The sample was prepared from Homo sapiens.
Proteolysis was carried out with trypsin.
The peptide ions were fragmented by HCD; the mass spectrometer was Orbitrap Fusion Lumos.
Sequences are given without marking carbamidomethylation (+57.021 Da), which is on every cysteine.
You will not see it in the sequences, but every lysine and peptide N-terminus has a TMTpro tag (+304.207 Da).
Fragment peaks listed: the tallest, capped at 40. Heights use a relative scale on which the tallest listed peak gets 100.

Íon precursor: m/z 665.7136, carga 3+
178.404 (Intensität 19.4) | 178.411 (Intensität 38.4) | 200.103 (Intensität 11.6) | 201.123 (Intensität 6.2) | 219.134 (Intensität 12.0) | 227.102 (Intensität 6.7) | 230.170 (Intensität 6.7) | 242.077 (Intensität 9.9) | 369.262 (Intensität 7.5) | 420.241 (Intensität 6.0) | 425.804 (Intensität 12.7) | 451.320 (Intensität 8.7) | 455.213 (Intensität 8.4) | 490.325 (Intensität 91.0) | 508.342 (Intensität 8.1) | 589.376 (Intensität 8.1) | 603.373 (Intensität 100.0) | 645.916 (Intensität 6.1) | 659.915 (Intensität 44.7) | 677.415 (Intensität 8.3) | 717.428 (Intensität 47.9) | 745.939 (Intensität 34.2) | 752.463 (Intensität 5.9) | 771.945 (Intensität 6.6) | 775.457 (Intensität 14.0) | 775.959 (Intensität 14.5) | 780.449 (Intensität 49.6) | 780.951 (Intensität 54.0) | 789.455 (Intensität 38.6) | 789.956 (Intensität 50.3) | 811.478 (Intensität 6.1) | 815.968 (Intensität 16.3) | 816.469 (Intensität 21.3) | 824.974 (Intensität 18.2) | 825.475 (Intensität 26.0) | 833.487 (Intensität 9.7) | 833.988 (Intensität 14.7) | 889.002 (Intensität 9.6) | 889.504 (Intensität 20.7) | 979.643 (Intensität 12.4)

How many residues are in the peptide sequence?
13 residues long.

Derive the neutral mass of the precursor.
That works out to 1994.119 Da: (m/z − 1.00728) × 3.

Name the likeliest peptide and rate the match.
KIEPELDGSAQVT
Estimated probability: 99%
Also possible: none in contention

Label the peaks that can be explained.
m/z 200.10: int. AQ
m/z 201.12: y2-H2O+
m/z 219.13: y2+
m/z 227.10: int. EP
m/z 369.26: b1++
m/z 425.80: b2++
m/z 455.21: int. PELD
m/z 490.33: b3++
m/z 603.37: b5++
m/z 659.92: b6++
m/z 717.43: b7++
m/z 745.94: b8++
m/z 780.45: b9-H2O++
m/z 780.95: b9-H2O++ isotope
m/z 789.46: b9++
m/z 789.96: b9++ isotope
m/z 815.97: b10-H2O++
m/z 816.47: b10-H2O++ isotope
m/z 824.97: b10++
m/z 825.48: b10++ isotope
m/z 889.00: b11++
m/z 979.64: b3+

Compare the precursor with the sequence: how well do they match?
Computed m/z 665.7133, giving +0.4 ppm error.

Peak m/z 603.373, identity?
m/z 603.373 is labelled b5++, which refers to the first 5 residues (KIEPE), charge 2+.

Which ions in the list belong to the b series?
b1, b2, b3, b5, b6, b7, b8, b9, b10 and b11.

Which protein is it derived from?
Glucose-6-phosphate isomerase (GPI, P06744), residues 524 to 536.